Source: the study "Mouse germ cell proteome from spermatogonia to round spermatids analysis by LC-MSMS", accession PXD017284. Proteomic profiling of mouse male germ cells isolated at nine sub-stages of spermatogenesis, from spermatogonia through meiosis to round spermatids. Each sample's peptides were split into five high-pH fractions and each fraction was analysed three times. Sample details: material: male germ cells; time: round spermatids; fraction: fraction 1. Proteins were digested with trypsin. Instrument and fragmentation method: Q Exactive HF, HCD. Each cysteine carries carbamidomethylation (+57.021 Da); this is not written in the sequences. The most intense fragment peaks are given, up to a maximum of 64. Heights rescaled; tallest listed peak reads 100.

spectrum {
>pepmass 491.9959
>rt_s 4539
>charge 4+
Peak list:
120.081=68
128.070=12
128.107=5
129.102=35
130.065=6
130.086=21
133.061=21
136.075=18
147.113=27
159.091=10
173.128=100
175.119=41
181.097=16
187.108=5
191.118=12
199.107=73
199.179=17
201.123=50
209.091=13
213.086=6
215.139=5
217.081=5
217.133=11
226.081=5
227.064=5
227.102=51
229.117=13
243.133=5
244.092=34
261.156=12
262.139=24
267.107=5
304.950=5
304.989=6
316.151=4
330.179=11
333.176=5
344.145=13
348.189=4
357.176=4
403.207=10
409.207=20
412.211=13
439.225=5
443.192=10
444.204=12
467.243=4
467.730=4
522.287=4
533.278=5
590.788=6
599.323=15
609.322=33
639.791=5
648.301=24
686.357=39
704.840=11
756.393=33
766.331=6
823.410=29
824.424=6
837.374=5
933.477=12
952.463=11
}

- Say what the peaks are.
  175.119 y1 | 599.323 y5 | 686.357 y6 | 823.410 y7 | 412.211 y7^2 | 952.463 y8 | 533.278 y9^2 | 590.788 y10^2 | 648.301 y11^2 | 704.840 y12^2 | 201.123 b2 | 316.151 b3 | 444.204 b4 | 403.207 y7-H2O^2 | 467.730 y8-H2O^2 | 639.791 y11-NH3^2 | 173.128 a2 | 344.145 internal IN(deam)D | 357.176 internal DQL

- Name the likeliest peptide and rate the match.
  #1 TVDQLIN(deam)DLEHSSSIHR (prob. 0.99)

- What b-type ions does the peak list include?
  b2, b3 and b4.